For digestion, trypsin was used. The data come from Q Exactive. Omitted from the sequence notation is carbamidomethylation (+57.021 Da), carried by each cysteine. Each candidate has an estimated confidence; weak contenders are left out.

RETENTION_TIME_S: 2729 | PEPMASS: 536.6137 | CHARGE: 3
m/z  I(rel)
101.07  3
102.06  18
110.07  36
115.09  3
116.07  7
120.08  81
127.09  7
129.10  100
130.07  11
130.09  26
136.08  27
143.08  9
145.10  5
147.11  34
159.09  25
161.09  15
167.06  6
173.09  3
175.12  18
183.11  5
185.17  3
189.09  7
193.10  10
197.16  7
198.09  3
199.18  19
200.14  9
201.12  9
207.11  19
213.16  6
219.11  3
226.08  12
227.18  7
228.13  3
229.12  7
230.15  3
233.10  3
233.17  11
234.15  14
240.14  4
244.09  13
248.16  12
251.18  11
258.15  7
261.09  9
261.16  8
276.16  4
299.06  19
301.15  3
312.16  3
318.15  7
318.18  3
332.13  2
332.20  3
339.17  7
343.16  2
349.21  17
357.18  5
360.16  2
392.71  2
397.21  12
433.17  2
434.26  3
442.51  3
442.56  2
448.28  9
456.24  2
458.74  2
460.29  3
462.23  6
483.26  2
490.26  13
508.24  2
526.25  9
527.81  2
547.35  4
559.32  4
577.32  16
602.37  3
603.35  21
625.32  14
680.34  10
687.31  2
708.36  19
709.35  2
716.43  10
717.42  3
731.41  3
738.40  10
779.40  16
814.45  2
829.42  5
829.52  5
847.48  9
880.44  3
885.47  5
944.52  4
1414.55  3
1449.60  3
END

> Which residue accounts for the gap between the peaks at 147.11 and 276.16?
The spacing of 129.05 matches glutamate (E), whose residue mass is 129.04.

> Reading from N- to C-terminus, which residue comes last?
It is lysine (K).

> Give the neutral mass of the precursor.
Neutral mass: 1606.819 Da; formula: (m/z − 1.00728) × 3.

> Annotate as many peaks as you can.
| m/z | ion |
|---|---|
| 147.11 | y1 +K |
| 276.16 | y2 +E |
| 462.23 | y3 +W |
| 680.34 | y5 +FA |
| 779.40 | y6 +V |
| 458.74 | y7++ +H |
| 829.42 | b7 |
| 129.10 | y1-H2O |
| 130.09 | y1-NH3 |
| 258.15 | y2-H2O |
| 130.07 | y2-NH3++ |
| 456.24 | b8-NH3++ |
| 318.18 | internal VFA |
| 102.06 | imm. E |
| 110.07 | imm. H |
| 120.08 | imm. F |
| 136.08 | imm. Y |
| 159.09 | imm. W |

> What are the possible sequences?
KLGYETHVFAWEK
Chance of being right: 0.99
Probably mixed in: TSFLVEYSK [z=2] - b2 189.09, y2 234.15, y3 397.21, y4 526.25, y5 625.32, y6 738.40, y7 885.47